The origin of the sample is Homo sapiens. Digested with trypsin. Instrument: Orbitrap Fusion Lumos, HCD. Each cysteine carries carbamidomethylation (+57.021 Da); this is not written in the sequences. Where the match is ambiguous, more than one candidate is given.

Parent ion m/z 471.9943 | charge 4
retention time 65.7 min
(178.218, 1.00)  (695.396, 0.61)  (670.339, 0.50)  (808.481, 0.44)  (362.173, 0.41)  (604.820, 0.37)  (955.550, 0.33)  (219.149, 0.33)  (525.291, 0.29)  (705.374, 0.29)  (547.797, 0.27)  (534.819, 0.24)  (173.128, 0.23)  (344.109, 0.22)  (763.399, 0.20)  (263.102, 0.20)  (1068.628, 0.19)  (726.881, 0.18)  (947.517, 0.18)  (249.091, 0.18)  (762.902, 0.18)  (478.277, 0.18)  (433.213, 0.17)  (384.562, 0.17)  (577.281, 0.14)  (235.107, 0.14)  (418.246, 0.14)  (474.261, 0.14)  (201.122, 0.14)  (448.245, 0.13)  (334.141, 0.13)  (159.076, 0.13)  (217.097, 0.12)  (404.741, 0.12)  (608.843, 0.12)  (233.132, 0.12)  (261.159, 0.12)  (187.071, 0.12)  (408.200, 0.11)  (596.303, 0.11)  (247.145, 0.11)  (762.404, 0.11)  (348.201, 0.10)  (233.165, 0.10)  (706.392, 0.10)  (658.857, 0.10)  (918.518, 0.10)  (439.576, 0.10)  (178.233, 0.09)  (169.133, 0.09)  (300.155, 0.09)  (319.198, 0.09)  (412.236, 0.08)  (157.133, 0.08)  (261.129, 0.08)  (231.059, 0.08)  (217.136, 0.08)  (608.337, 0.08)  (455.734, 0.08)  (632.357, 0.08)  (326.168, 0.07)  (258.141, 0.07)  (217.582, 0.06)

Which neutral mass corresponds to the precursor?
First m/z − 1.00728, then × 4: 1883.948 Da.

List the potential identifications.
VFDAIMNFK[+114.0429]KEETAK - fairly high / VFDAIMNFKK[+114.0429]EETAK - very low

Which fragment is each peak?
201.122 = y2-NH3, 219.149 = a2, 247.145 = b2, 300.155 = int DAI, 319.198 = y3, 334.141 = int FDA, 362.173 = b3, 433.213 = b4, 448.245 = y4, 474.261 = y7^2, 547.797 = y8^2, 577.281 = y5, 596.303 = y9-NH3^2, 604.820 = y9^2, 632.357 = int NFK[+114.0429]K, 670.339 = y10^2, 705.374 = y6, 726.881 = y11^2, 762.404 = y12^2, 762.902 = y12^2 iso1, 763.399 = y12^2 iso2, 947.517 = y7
Probable co-eluting peptide: VTM[+15.9949]LFLGLHNVR (3+), giving 525.291 = y4, 695.396 = y6, 808.481 = y7, 955.550 = y8, 1068.628 = y9